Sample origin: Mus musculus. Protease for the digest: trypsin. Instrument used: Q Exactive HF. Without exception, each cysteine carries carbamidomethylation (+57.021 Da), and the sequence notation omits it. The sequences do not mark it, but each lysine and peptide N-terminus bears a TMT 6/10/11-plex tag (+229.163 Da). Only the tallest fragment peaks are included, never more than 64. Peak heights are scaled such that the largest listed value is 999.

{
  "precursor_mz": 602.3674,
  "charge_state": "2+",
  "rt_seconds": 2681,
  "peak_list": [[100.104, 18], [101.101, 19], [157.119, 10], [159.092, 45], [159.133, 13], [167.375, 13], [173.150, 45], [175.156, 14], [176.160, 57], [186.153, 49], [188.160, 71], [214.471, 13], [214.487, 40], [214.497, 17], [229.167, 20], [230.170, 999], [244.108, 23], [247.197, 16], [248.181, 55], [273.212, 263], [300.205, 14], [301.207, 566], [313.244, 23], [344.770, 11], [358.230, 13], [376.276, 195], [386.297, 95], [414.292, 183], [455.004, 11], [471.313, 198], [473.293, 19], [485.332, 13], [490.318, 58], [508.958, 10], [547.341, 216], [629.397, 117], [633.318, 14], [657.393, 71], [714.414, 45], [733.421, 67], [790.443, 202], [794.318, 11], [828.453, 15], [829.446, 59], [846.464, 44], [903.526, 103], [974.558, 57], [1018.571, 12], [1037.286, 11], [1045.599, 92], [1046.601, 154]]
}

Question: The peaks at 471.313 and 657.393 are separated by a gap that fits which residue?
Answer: Measured gap 186.080 versus residue mass 186.079: a match to tryptophan (W).

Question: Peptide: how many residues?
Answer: Length: 7 residues.

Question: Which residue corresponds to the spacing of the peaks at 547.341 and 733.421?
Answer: The separation is 186.080, consistent with tryptophan (W) at residue mass 186.079.

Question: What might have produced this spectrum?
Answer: AIGWGNK - 0.99

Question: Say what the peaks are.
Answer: 159.092 Imm-W, 230.170 whole tag, 244.108 internal GW, 273.212 a1, 301.207 b1, 376.276 y1, 386.297 a2, 414.292 b2, 471.313 b3, 473.293 y2-17, 490.318 y2, 547.341 y3, 629.397 a4, 657.393 b4, 714.414 b5, 733.421 y4, 790.443 y5, 828.453 b6, 903.526 y6